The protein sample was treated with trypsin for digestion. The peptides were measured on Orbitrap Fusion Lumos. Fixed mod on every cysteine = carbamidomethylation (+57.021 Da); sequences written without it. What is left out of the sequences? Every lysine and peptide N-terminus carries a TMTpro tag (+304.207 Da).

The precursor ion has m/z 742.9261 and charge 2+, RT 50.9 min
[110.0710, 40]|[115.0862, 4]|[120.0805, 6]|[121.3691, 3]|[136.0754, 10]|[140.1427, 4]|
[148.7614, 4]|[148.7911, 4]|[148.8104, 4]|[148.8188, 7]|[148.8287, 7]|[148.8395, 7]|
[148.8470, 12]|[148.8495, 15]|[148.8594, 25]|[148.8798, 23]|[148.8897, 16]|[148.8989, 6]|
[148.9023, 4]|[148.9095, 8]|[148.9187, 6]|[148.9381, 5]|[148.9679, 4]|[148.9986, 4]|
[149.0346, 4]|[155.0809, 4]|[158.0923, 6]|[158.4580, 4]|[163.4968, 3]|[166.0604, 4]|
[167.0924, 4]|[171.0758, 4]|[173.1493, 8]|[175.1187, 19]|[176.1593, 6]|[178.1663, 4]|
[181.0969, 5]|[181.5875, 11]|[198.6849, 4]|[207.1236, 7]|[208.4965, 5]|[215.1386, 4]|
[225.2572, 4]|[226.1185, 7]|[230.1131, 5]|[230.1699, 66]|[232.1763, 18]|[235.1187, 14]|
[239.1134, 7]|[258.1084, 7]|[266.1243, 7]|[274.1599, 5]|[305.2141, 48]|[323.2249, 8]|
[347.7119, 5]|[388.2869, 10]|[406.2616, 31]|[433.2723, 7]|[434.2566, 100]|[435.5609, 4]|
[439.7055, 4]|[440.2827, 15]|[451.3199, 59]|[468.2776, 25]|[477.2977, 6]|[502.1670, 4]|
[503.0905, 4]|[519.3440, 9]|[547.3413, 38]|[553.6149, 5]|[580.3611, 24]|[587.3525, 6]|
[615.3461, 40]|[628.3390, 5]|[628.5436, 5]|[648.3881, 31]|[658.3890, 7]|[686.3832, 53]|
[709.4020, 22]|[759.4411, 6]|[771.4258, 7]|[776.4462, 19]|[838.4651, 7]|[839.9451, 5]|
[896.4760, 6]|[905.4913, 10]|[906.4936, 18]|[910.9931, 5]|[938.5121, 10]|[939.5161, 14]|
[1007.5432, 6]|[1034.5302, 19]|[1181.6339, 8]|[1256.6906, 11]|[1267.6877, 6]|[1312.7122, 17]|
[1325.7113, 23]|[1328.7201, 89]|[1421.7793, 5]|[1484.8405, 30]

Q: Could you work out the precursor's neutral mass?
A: It comes to 1483.838 Da, via (m/z − 1.00728) × 2.

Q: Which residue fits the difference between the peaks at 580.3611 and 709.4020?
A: Taking the difference yields 129.0409, in agreement with glutamate (E), residue mass 129.0426.

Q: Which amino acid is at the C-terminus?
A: Residue: lysine (K).

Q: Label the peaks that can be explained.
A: 305.21 = whole tag; 406.26 = a1; 434.26 = b1; 451.32 = y1; 519.34 = a2; 547.34 = b2; 580.36 = y2; 648.39 = b3; 709.40 = y3; 776.45 = b4; 905.49 = b5; 938.51 = y5; 1034.53 = b6; 1484.84 = p

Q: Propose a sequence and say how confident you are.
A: ELTQEEK
Estimated probability: 0.99
Could also be: none found

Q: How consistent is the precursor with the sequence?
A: Compared with the calculated m/z (742.9262), the error amounts to -0.2 ppm.

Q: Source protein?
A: Ankyrin repeat and MYND domain-containing protein 2 (Ankmy2, Q3TPE9), residues 8 to 14; it is shared, with other genes numbering 1.

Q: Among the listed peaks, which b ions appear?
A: b1, b2, b3, b4, b5 and b6.

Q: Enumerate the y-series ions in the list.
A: y1, y2, y3 and y5.